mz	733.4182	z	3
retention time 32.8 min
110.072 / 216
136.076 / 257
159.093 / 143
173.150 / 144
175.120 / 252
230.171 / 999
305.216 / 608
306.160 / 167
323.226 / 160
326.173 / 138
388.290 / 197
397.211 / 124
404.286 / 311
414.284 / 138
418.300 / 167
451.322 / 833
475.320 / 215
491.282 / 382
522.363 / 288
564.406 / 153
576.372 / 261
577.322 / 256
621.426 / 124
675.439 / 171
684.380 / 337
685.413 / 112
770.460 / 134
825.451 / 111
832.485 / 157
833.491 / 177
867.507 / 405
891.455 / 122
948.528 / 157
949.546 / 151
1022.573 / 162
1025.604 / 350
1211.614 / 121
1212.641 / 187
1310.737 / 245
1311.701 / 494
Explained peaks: 136.08 [immonium Y] | 305.22 [cleaved tag] | 451.32 [y1] | 491.28 [b2] | 522.36 [y2] | 685.41 [y3] | 832.49 [y4]
Sequence: [+304.2071]-ADK[+304.2071]VNDDFYAK[+304.2071] (confidence 0.99)
PTMs: a TMTpro tag on the N-terminus, a TMTpro tag on K3 and a TMTpro tag on K11
Matched intensity: 26%
Protein's organism: Mus musculus
Observed mass: 2197.233 Da

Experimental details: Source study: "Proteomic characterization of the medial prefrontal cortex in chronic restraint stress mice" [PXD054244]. The specimen is from Mus musculus. The sample: material: medial prefrontal cortex. Protease used: trypsin. The data come from Orbitrap Fusion Lumos.